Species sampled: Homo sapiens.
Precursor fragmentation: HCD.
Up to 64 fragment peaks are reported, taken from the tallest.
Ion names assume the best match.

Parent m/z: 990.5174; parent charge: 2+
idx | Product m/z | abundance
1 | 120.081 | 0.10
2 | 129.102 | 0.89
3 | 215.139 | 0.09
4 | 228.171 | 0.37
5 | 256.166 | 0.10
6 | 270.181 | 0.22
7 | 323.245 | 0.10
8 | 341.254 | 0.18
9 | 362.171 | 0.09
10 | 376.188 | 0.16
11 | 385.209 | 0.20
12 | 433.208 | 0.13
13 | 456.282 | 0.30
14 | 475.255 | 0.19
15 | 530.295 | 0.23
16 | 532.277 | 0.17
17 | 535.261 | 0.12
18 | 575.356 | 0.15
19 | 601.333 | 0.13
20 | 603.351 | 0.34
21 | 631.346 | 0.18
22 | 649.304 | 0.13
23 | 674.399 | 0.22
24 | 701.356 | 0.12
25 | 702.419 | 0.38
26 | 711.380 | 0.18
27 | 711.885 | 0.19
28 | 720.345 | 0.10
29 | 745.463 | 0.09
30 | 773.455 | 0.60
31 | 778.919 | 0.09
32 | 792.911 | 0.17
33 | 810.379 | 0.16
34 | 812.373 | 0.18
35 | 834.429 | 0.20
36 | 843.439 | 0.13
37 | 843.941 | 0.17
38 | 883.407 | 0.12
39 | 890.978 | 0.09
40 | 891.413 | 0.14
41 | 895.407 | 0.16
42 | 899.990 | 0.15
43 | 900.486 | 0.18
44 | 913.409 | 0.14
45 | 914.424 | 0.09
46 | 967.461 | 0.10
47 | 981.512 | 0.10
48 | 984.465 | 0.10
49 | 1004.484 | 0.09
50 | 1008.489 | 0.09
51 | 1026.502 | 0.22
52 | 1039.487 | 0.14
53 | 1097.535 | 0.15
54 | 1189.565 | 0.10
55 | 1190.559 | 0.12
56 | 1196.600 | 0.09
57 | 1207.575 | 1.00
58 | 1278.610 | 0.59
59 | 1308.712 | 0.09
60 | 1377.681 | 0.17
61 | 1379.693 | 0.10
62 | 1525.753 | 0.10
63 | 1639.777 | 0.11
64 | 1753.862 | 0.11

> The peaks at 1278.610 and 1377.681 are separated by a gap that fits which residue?
The spacing comes out at 99.071. That corresponds to valine (V), residue mass 99.068.

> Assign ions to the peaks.
1207.58 (y11); 773.46 (b7); 1278.61 (y12); 702.42 (b6); 228.17 (b2); 603.35 (b5); 456.28 (b4); 834.43 (b16-H2O^2+); 711.89 (b14^2+ iso1); 475.26 (int(LDFV)); 341.25 (b3); 711.38 (b14^2+); 843.94 (b16^2+ iso1); 792.91 (b15^2+); 1377.68 (y13); 810.38 (y6); 376.19 (int(LDF)); 575.36 (a5); 1039.49 (y9); 843.44 (b16^2+); 433.21 (int(DFVA)); 535.26 (int(PATGAH)); 1190.56 (y11-NH3); 1639.78 (y15); 1189.57 (y11-H2O); 120.08 (F immonium); 323.25 (b3-H2O); 981.51 (parent-H2O^2+); 890.98 (b17-H2O^2+); 215.14 (int(TL)); 745.46 (a7); 362.17 (int(DFV))

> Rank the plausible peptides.
VKLDFVAPATGAHNYTLY
How sure: secure

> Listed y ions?
y6, y9, y11, y12, y13 and y15.

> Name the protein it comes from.
U5 small nuclear ribonucleoprotein 200 kDa helicase (SNRNP200, O75643), residues 2090 to 2107.